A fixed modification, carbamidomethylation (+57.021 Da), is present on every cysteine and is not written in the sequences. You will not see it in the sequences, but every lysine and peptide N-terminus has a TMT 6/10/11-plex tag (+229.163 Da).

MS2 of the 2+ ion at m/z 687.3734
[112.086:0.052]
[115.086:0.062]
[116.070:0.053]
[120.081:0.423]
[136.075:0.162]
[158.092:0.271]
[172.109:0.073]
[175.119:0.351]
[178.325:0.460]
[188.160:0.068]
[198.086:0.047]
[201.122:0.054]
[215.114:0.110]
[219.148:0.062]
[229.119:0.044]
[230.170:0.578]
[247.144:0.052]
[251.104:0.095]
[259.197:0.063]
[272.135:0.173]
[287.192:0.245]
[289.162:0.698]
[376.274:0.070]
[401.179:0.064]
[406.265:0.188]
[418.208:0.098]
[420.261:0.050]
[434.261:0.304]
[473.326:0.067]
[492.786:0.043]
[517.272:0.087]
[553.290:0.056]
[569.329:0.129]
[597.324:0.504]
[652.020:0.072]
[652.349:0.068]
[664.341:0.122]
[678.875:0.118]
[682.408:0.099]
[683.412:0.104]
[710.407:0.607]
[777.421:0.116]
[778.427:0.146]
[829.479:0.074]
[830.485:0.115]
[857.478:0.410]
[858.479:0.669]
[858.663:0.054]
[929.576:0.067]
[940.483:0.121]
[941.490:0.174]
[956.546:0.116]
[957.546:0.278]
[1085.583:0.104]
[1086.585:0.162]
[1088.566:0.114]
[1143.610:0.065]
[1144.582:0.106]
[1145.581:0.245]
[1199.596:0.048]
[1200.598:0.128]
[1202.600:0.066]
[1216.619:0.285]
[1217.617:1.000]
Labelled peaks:
  175.12 y_1 +R
  289.16 y_3 +GG
  418.21 y_4 +E
  517.27 y_5 +V
  664.34 y_6 +F
  777.42 y_7 +L
  940.48 y_8 +Y
  287.19 b_1 +G
  434.26 b_2 +F
  597.32 b_3 +Y
  710.41 b_4 +L
  857.48 b_5 +F
  956.55 b_6 +V
  1085.58 b_7 +E
  158.09 y_1-NH3
  215.11 y_2-NH3
  272.14 y_3-NH3
  401.18 y_4-NH3
  259.20 a_1
  406.27 a_2
  569.33 a_3
  682.41 a_4
  829.48 a_5
  201.12 int. VE-CO
  219.15 int. FV-CO
  229.12 int. VE
  247.14 int. FV
  112.09 imm(R-NH3)
  120.08 imm(F)
  136.08 imm(Y)
  230.17 intact tag
Peptide candidates:
* GFYLFVEGGR - confident, 99%
Formula: C63[13C]4H97N14[15N]O16; Explained intensity: 55%; Backbone bonds with an ion: 8 of 9; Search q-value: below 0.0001; Protein match: Intestinal-type alkaline phosphatase (ALPI, P09923); Location: 324-333; Taxon: Homo sapiens

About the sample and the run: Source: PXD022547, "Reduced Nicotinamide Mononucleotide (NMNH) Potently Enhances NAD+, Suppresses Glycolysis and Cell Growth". The material is from Homo sapiens. Sample conditions: material: cultured cells. enzyme=trypsin. Instrument: Orbitrap Fusion Lumos; fragmentation: HCD.